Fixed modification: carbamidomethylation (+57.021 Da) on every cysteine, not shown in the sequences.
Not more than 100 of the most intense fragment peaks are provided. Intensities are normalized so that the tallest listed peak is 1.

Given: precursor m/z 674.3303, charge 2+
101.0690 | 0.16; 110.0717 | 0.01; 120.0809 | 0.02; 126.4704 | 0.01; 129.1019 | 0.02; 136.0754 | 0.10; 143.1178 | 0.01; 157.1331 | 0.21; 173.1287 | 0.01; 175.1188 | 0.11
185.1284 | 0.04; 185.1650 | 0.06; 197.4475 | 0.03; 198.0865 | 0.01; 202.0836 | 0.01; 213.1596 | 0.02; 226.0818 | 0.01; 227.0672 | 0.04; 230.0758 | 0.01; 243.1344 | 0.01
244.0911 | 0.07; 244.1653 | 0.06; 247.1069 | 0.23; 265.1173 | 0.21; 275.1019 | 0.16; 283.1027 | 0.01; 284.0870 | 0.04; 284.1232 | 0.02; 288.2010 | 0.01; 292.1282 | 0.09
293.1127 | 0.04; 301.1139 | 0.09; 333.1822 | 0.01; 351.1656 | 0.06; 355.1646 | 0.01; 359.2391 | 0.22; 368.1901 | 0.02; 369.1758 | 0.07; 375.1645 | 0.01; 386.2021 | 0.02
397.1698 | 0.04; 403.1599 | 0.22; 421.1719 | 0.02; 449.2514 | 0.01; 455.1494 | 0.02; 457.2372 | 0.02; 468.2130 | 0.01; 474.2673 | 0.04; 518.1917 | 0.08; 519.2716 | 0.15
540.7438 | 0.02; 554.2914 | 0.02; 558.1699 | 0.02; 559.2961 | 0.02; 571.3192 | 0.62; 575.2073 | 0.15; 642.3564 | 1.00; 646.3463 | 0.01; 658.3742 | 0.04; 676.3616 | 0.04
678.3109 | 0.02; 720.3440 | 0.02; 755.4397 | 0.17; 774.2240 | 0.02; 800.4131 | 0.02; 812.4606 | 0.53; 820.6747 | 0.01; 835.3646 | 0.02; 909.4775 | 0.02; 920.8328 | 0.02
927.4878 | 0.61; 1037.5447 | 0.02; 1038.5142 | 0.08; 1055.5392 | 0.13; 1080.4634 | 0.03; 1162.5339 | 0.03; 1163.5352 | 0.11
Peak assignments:
mz,ion
175.12,y1
288.20,y2
359.24,y3
474.27,y4
571.32,y5
642.36,y6
755.44,y7
812.46,y8
927.49,y9
1055.54,y10
293.11,b2
421.17,b3
457.24,y4-NH3
554.29,y5-NH3
909.48,y9-H2O
1037.54,y10-H2O
1038.51,y10-NH3
519.27,y10-H2O++
275.10,b2-H2O
403.16,b3-H2O
518.19,b4-H2O
575.21,b5-H2O
265.12,a2
157.13,internal IA-CO
185.13,internal IA
244.09,internal QD
284.12,internal APD
292.13,internal YQ
301.11,internal QDG
136.08,immonium Y
Putative peptide: EYQDGIAPDAIR
Confidence: 0.99
Modifications: none
Chemical formula: C58H90N16O21
Precursor mass error: -0.4 ppm
Share of listed intensity explained: 78%
Backbone bonds with an ion: 10 of 11
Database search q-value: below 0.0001
Organism: Sordaria macrospora
Precursor neutral mass: 1346.646 Da

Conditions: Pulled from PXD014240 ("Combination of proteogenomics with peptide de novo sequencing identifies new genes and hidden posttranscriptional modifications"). Organism of origin: Sordaria macrospora. Sample details: strain: R19027 (wild type); genotype: wild type; genome: PRJNA391581; material: mycelium; time: 7 days; medium: BMM liquid medium; method: trypsin digestion, pH 8. The proteins underwent trypsin digestion.